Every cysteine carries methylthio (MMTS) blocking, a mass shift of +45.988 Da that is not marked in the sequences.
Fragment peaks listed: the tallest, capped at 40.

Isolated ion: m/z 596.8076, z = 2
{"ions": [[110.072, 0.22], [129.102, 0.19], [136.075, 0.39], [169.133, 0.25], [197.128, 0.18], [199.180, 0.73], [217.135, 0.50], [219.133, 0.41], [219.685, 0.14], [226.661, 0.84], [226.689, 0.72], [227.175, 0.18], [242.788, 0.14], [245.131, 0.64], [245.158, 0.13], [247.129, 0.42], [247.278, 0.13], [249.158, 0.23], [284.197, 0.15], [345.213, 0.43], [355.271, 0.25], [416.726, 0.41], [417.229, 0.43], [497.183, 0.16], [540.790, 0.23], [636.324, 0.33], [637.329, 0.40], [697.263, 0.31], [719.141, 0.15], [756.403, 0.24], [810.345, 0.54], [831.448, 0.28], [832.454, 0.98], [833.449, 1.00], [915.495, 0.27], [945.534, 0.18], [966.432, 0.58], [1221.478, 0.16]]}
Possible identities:
- LLGVLAESCGGK	90%
Modifications: only the fixed ones | Molecular formula: C50H89N13O16S2 | Monoisotopic mass: 1191.5992 Da | Matched intensity: 20% | Bond coverage: 5 of 11 | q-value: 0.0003 | Taxon: Homo sapiens | Measured neutral mass: 1191.601 Da | Order not fixed by the main ion series: A6-E7, S8-K12
Matched peaks:
199.180  a2
966.432  y10
810.345  y8
697.263  y7
129.102  y1-H2O
227.175  b2
497.183  y5
284.197  b3

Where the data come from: The biological material was derived from Homo sapiens. Protein digestion was performed with trypsin. Measurements were performed with Q Exactive HF-X as the instrument.